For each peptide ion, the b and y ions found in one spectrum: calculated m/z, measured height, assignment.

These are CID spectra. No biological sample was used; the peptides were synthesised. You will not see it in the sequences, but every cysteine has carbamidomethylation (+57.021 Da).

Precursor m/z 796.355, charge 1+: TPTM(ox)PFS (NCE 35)
300.155	4	b3
350.171	36	y3
447.191	100	b4
497.206	12	y4
544.244	2	b5
598.254	9	y5
691.312	42	b6
695.307	7	y6

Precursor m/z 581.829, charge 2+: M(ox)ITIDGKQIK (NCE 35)
260.197	6	y2
261.127	22	b2
344.703	4	y6^2
362.174	15	b3
388.255	7	y3
401.245	4	y7^2
451.769	40	y8^2
475.258	6	b4
508.311	8	y9^2
508.776	9	b9^2
516.350	9	y4
573.372	95	y5
590.285	4	b5
647.307	6	b6
688.399	52	y6
775.402	8	b7
801.483	41	y7
902.531	100	y8
903.460	49	b8
1015.615	12	y9
1016.544	24	b9

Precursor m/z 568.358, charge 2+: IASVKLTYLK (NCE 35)
185.128	7	b2
260.197	4	y2
272.160	6	b3
371.229	3	b4
383.247	6	y6^2
423.260	8	y3
432.781	2	y7^2
476.297	100	y8^2
499.324	2	b5
511.816	77	y9^2
524.308	13	y4
612.408	6	b6
637.392	31	y5
713.456	6	b7
765.487	42	y6
864.555	14	y7
876.519	14	b8
951.587	44	y8
989.603	22	b9
1022.624	6	y9

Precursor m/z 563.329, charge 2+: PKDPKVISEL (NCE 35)
226.155	30	b2
261.145	2	y2
341.182	51	b3
348.177	8	y3
389.745	3	b7^2
393.242	2	y7^2
433.261	5	b8^2
438.235	4	b4
461.261	6	y4
497.782	87	b9^2
514.803	16	y9^2
665.398	13	b6
688.424	2	y6
778.482	30	b7
785.477	100	y7
865.514	8	b8
900.504	33	y8
994.557	4	b9
1028.599	3	y9

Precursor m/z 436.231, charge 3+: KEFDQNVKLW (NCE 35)
203.110	4	b3^2
205.097	51	y1
258.145	5	b2
260.624	5	b4^2
273.176	9	y4^2
318.181	29	y2
324.653	85	b5^2
330.197	27	y5^2
381.674	47	b6^2
394.227	14	y6^2
405.213	24	b3
446.276	100	y3
451.740	3	y7^2
495.256	5	b8^2
520.240	29	b4
525.274	8	y8^2
545.345	69	y4
551.798	49	b9^2
589.796	9	y9^2
648.299	23	b5
659.388	75	y5
762.342	23	b6
861.410	1	b7
989.505	2	b8

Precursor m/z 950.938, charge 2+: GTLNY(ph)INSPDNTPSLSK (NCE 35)
347.229	4	y3
386.203	3	b4
434.261	4	y4
531.314	69	y5
629.233	27	b5
632.361	21	y6
742.317	28	b6
746.404	24	y7
758.340	1	y13^2
815.361	16	y14^2
856.360	29	b7
861.431	6	y8
871.904	15	y15^2
922.427	10	y16^2
943.392	5	b8
958.484	88	y9
1040.445	1	b9
1045.516	90	y10
1155.472	13	b10
1159.559	100	y11
1269.515	11	b11
1272.643	63	y12
1370.562	32	b12
1515.673	14	y13
1554.647	2	b14
1629.716	3	y14
1667.731	8	b15
1754.763	4	b16

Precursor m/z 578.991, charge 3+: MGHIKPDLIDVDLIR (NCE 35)
175.119	2	y1
288.203	4	y2
308.195	3	y5^2
326.128	12	b3
390.197	6	b7^2
401.287	14	y3
422.250	4	y7^2
439.212	13	b4
446.739	22	b8^2
478.792	2	y8^2
503.281	45	b9^2
516.314	100	y4
536.306	2	y9^2
560.795	51	b10^2
567.307	16	b5
610.329	13	b11^2
615.382	30	y5
648.880	9	y11^2
664.360	2	b6
667.842	11	b12^2
705.422	13	y12^2
724.384	4	b13^2
730.409	87	y6
773.951	2	y13^2
779.387	4	b7
780.926	5	b14^2
802.462	6	y14^2
843.493	13	y7
892.471	13	b8
956.578	4	y8
1005.555	4	b9
1120.582	1	b10
1168.657	3	y10

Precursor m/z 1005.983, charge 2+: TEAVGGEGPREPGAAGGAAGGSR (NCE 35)
376.194	2	y4
447.231	1	y5
518.268	1	y6
575.290	3	y7
632.311	9	y8
644.289	2	b7
655.832	5	y15^2
684.342	84	y16^2
703.348	8	y9
748.864	2	y17^2
774.385	5	y10
777.374	5	y18^2
805.885	6	y19^2
831.407	2	y11
855.419	5	y20^2
875.411	1	b21^2
890.938	100	y21^2
928.460	75	y12
954.464	9	b10
955.459	5	y22^2
1057.502	11	y13
1083.506	27	b11
1237.581	3	b13
1308.618	6	b14
1367.677	1	y16
1379.655	4	b15
1436.676	3	b16
1493.698	3	b17
1564.735	3	b18
1635.772	4	b19
1692.794	2	b20
1836.847	3	b22

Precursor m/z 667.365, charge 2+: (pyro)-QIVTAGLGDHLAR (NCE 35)
246.156	7	y2
324.192	6	b3
359.240	7	y3
391.219	3	y7^2
419.730	16	y8^2
425.239	18	b4
455.249	19	y9^2
496.299	84	y4
505.773	50	y10^2
553.298	50	b6
555.307	18	y11^2
611.326	13	y5
723.404	1	b8
781.432	20	y7
838.453	100	y8
909.490	33	y9
975.489	7	b10
1010.538	15	y10
1088.573	10	b11
1159.611	8	b12

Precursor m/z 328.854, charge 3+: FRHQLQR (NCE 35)
175.119	30	y1
208.634	4	y3^2
221.121	48	b3^2
272.664	18	y4^2
285.151	100	b4^2
303.178	91	y2
304.177	48	b2
341.193	57	y5^2
405.722	18	b6^2
416.262	96	y3
419.244	34	y6^2
441.236	98	b3
544.320	39	y4
569.294	18	b4

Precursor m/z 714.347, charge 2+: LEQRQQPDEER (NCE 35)
304.162	27	y2
433.204	38	y3
527.294	6	b4
529.255	2	y8^2
548.231	2	y4
593.284	100	y9^2
627.291	3	b10^2
645.284	20	y5
655.352	4	b5
657.805	1	y10^2
773.342	5	y6
783.411	16	b6
901.401	8	y7
995.490	58	b8
1124.533	27	b9
1253.576	12	b10